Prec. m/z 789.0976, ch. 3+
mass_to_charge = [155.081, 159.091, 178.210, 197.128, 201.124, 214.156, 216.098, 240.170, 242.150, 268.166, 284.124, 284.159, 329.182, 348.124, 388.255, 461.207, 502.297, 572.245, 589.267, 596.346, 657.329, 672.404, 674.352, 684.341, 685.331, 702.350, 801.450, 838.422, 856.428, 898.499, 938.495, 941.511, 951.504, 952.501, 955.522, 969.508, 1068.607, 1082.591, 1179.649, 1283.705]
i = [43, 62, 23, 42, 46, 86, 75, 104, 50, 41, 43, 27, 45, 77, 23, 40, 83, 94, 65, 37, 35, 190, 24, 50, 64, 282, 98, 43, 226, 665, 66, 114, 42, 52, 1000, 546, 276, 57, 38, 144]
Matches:
#1 QIAEM[Oxidation]LPGILSQLGPEGLNQLK (confident)
Modifications: oxidation on M5
Molecular formula: C104H177N27O33S
Theoretical neutral mass: 2364.2723 Da
Precursor mass error: -0.6 ppm
Bonds covered: 13 of 21
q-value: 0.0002
Precursor neutral mass: 2364.271 Da
Assignments:
388.26	y(3)
502.30	y(4)
672.40	y(6)
801.45	y(7)
898.50	y(8)
955.52	y(9)
1068.61	y(10)
1283.71	y(12)
242.15	b(2)
589.27	b(5)
702.35	b(6)
856.43	b(8)
969.51	b(9)
1082.59	b(10)
938.50	y(9)-NH3
1179.65	y(11)-NH3
572.25	b(5)-NH3
684.34	b(6)-H2O
685.33	b(6)-NH3
838.42	b(8)-H2O
951.50	b(9)-H2O
214.16	a(2)
674.35	a(6)
941.51	a(9)
155.08	int(PG)
201.12	int(LS)
216.10	int(SQ)
268.17	int(LPG)
284.12	int(GPE)
329.18	int(LSQ)
348.12	int(AEM[Oxidation])
461.21	int(IAEM[Oxidation])

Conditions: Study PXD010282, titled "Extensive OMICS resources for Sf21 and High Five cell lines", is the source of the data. The study's record names Spodoptera frugiperda and Trichoplusia ni. Sample conditions: strain: High Five; material: cells; extract: tryptic peptides, high pH reversed-phase prefractionated; method: MaxQuant Andromeda peak list, HCD FTMS. The peptides result from digestion with trypsin. Peaks come from MaxQuant's processed lists, in which most multiply charged fragments are given as 1+.